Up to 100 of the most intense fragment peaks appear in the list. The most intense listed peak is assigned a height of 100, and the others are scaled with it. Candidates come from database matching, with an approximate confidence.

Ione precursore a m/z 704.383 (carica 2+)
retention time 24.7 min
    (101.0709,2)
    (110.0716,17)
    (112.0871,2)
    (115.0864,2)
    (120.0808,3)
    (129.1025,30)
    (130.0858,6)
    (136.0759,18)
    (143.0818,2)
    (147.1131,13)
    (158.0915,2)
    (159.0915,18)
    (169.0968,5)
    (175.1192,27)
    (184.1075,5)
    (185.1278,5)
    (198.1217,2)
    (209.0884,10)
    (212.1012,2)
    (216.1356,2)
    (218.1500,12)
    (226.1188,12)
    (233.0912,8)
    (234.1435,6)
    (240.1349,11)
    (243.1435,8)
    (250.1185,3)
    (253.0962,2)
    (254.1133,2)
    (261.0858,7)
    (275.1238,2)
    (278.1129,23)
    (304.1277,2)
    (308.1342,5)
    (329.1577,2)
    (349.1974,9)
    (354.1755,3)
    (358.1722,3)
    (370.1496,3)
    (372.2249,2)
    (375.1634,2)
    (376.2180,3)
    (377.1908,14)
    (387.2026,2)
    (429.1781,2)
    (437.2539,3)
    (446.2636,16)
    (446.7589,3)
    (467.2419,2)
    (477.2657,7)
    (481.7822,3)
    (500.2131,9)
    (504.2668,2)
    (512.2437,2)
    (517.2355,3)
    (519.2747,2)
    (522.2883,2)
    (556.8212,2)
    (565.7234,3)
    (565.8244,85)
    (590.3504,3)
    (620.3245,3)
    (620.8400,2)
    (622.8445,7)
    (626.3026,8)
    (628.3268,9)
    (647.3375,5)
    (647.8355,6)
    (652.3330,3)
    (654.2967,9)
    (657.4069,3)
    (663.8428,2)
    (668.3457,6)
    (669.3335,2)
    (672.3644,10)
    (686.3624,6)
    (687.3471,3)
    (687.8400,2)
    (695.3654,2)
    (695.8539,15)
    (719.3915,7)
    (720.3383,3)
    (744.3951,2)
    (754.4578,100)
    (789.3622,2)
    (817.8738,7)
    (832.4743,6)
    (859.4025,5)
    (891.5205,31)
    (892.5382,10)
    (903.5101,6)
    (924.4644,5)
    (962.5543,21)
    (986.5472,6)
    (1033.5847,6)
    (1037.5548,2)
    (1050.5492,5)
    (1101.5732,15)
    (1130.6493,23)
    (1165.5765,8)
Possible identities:
- YNPAAHPQAALVR - 90%
Modifications: none
Formula: C63H98N20O17
Monoisotopic mass: 1406.7419 Da
Backbone bonds with an ion: 8 of 12
Stretches of unproven order: Q8-V12
Peak identities: y_1+ 175.1192; y_6+ 657.4069; y_7+ 754.4578; y_8+ 891.5205; y_8++ 446.2636; y_9+ 962.5543; y_9++ 481.7822; y_10+ 1033.5847; y_11+ 1130.6493; y_11++ 565.8244; y_12++ 622.8445; b_2+ 278.1129; b_3+ 375.1634; b_5+ 517.2355; b_6+ 654.2967; y_1-NH3+ 158.0915; b_2-NH3+ 261.0858; b_4-NH3+ 429.1781; b_5-NH3+ 500.2131; a_2+ 250.1185; a_6+ 626.3026; precursor-H2O++ 695.3654; precursor-NH3++ 695.8539; internal-AA-CO 115.0864; internal-AA 143.0818; internal-PA 169.0968; internal-NP-CO 184.1075; internal-AL 185.1278; internal-NP 212.1012; internal-PQ 226.1188; internal-PAA 240.1349; internal-NPAA 354.1755; internal-PAAH 377.1908; Imm-Q 101.0709; Imm-H 110.0716; Imm-R-NH3 112.0871; Imm-Y 136.0759
Probable second peptide in the scan: NKDM[+15.9949]ALELTSAAK, charge 2, m/z 704.36; its peaks: y_1+ 147.1131; y_2+ 218.1500; b_2+ 243.1435; b_3+ 358.1722; y_4+ 376.2180; y_5+ 477.2657; y_6+ 590.3504; y_7+ 719.3915; y_8+ 832.4743; y_9+ 903.5101; y_10+ 1050.5492; y_11+ 1165.5765

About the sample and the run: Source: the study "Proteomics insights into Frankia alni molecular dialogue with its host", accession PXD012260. Biological source: Frankia alni ACN14a. Recorded for this sample: strain: ACN14a. Enzyme: trypsin. Measured on Q Exactive.